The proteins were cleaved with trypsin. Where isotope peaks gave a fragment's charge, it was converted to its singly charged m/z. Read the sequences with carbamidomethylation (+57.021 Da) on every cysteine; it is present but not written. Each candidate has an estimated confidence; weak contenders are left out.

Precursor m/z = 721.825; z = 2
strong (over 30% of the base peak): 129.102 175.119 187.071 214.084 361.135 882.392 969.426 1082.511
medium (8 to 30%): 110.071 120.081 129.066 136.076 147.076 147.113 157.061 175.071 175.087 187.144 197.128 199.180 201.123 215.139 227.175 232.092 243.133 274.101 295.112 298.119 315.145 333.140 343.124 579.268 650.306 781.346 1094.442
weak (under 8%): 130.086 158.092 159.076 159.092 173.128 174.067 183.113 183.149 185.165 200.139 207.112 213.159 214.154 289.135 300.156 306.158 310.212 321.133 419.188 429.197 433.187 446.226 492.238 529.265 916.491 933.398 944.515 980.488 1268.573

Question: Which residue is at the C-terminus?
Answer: Arginine, R.

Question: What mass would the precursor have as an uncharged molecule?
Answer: It comes to 1441.635 Da, via (m/z − 1.00728) × 2.

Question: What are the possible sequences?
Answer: SSGEISTMASWMR
Match confidence: 99%

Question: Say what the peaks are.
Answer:
| m/z | ion |
|---|---|
| 147.076 | a2 |
| 157.061 | b2-H2O |
| 158.092 | y1-NH3 |
| 159.076 | internal-AS |
| 159.092 | imm W |
| 173.128 | internal-IS-CO |
| 175.071 | b2 |
| 175.119 | y1 |
| 183.113 | internal-IS-H2O |
| 187.071 | internal-GE |
| 201.123 | internal-IS |
| 214.084 | b3-H2O |
| 215.139 | internal-EI-CO |
| 232.092 | b3 |
| 243.133 | internal-EI |
| 274.101 | internal-SGE |
| 289.135 | y2-NH3 |
| 300.156 | internal-GEI |
| 306.158 | y2 |
| 333.140 | a4 |
| 343.124 | b4-H2O |
| 361.135 | b4 |
| 433.187 | y7-NH3^2+ |
| 492.238 | y3 |
| 579.268 | y4 |
| 650.306 | y5 |
| 781.346 | y6 |
| 882.392 | y7 |
| 933.398 | b10-H2O |
| 969.426 | y8 |
| 1082.511 | y9 |
| 1268.573 | y11 |

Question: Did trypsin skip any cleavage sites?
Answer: No missed cleavages.

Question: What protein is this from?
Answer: Glutamate--cysteine ligase (LOC118262750, A0A9R0CV58, Spodoptera frugiperda), residues 589 to 601 (other genes whose proteins hold it: 1).